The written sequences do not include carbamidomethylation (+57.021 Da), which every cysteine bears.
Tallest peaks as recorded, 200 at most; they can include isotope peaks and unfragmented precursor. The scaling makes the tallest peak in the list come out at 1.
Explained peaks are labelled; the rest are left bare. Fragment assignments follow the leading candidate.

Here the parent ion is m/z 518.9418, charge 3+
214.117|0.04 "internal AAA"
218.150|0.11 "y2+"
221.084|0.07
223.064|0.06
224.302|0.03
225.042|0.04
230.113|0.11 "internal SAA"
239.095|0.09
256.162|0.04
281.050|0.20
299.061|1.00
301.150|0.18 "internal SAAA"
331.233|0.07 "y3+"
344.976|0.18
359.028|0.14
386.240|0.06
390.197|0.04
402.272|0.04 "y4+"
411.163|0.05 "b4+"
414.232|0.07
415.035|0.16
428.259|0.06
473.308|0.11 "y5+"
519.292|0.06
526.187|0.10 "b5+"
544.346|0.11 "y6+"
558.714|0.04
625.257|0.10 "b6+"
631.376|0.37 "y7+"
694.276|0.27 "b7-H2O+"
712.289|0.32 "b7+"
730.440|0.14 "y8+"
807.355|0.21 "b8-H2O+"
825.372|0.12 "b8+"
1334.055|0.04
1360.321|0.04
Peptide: SGEHDVSIVSAAAIAK
Confidence: confident
Mods: none
Calculated monoisotopic mass: 1553.8049 Da
Explained intensity: 50%
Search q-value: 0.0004
Protein match: D-alanine--D-alanine ligase (ddl, B1XNQ0)
Observed mass: 1553.804 Da
Order not fixed by the main ion series: S1-H4, A15-K16

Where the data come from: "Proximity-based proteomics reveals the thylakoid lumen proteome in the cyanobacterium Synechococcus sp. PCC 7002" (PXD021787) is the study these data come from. Organisms in this study: Synechococcus sp. and Picosynechococcus sp. PCC 7002. Recorded for this sample: strain: PCC 7002; material: cells; medium: A+ medium, 37 °C, continuous light; treatment: biotin-phenol 2.5 mM 30 min then H2O2 10 mM 1 min (APEX2 labelling); extract: streptavidin enrichment of biotinylated proteins, on-bead trypsin digest. The sample was digested using trypsin. Spectra from Q Exactive HF-X. Fragment m/z values are singly charged equivalents where a charge could be assigned, and as recorded otherwise.